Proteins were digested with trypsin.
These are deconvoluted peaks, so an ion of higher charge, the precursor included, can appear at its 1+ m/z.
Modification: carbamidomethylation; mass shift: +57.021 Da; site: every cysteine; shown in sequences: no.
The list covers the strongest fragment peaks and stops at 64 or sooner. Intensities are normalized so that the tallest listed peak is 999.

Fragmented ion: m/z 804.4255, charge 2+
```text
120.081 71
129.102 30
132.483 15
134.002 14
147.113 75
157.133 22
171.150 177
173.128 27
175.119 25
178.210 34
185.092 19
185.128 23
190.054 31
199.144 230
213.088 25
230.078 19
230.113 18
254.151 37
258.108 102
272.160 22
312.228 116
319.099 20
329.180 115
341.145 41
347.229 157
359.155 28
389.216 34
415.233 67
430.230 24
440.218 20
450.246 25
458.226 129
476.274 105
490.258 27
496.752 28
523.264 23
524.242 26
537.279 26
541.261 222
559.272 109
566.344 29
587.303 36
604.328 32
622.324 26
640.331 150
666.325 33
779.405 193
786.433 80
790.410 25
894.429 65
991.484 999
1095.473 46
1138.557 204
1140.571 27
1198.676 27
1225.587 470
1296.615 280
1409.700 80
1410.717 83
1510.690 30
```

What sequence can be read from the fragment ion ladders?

Given a precursor m/z of 804.4255 and a charge of 2+, the neutral mass equals 1606.836 Da.

Take water plus a proton (19.018) as the start and read the y series from the C-terminus:
y1 175.119: +156.101 = R
y? 450.246: +275.127 = a gap that may be F + Q, or K + M(+15.99) (this step gives no order)
y? 537.279: +87.033 = S
y? 666.325: +129.046 = E
y? 779.405: +113.080 = L/I
y? 894.429: +115.024 = D
y? 991.484: +97.055 = P
y? 1138.557: +147.073 = F
y? 1225.587: +87.030 = S
y? 1296.615: +71.028 = A
y? 1409.700: +113.085 = L/I
Whole peptide (MH+) minus the last y ion: 198.14 = perhaps V + V

b-ion ladder, read starting at the N-terminus, from a single proton (1.007):
b2 199.144: +198.137 = perhaps V + V
b3 312.228: +113.084 = L/I

These singly charged ions give only part of the sequence: [198.137 Da]LASFPDLES[275.127 Da]R. Read L as L or I.

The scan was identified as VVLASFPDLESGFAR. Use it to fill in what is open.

198.137: VV, 198.137 by calculation
275.127: GFA, 275.127 by calculation
Whole peptide: calculated 1606.836 Da, measured 1606.836.

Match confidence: 99%
Interpreted peaks:
120.081	imm F
157.133	internal LA-28
171.150	a2
175.119	y1
185.092	internal PD-28
185.128	internal LA
199.144	b2
213.088	internal PD
254.151	internal LAS-18
272.160	internal LAS
312.228	b3
450.246	y4
537.279	y5
666.325	y6
779.405	y7
894.429	y8
991.484	y9
1138.557	y10
1225.587	y11
1296.615	y12
1409.700	y13